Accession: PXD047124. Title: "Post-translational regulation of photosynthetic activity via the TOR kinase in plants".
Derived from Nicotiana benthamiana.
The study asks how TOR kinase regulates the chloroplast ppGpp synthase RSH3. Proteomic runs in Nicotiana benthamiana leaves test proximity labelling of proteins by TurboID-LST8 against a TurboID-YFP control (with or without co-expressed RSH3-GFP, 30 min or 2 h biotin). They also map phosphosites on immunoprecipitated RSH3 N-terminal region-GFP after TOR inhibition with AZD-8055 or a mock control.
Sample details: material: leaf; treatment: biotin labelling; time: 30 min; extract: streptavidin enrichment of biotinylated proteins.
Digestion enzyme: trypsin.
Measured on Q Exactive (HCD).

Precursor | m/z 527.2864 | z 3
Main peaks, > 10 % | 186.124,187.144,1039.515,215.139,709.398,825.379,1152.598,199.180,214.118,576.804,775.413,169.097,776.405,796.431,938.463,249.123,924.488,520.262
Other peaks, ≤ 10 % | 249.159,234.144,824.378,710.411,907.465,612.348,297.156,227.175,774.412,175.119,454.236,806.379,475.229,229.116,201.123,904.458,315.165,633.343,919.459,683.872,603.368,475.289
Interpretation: unassigned
Precursor neutral mass: 1578.837 Da